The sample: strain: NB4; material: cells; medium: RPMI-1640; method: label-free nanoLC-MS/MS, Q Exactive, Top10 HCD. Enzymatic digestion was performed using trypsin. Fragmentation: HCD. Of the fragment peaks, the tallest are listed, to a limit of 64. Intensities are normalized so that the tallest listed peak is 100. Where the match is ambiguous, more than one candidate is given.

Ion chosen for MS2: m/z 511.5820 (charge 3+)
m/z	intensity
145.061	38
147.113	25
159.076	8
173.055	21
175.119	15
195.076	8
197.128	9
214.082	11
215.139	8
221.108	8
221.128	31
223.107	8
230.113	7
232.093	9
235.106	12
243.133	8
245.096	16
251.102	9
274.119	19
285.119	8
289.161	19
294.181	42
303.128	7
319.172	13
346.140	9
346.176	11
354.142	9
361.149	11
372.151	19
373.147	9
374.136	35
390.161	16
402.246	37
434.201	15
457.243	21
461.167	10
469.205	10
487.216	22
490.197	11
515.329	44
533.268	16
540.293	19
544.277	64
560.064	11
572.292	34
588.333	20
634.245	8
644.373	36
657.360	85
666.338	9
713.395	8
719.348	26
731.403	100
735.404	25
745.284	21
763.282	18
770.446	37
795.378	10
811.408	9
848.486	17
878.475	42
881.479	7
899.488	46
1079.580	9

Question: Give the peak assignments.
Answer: 147.113 = y1 +K, 294.181 = y2 +F, 457.243 = y3 +Y, 544.277 = y4 +S, 657.360 = y5 +L, 770.446 = y6 +L, 899.488 = y7 +E, 572.292 = y9++ +PM[Oxidation], 145.061 = b2 +SG, 232.093 = b3 +S, 303.128 = b4 +A, 390.161 = b5 +S, 487.216 = b6 +P, 634.245 = b7 +M[Oxidation], 881.479 = y7-H2O, 1079.580 = y9-CH4SO, 540.293 = y9-CH4SO++, 214.082 = b3-H2O, 285.119 = b4-H2O, 372.151 = b5-H2O, 469.205 = b6-H2O, 745.284 = b8-H2O, 159.076 = internal SA, 215.139 = internal EL-CO, 223.107 = internal SY-CO, 243.133 = internal EL, 245.096 = internal PM[Oxidation], 251.102 = internal SY, 374.136 = internal PM[Oxidation]E, 461.167 = internal SPM[Oxidation]E

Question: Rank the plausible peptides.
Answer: SGSASPM[Oxidation]ELLSYFK, 99%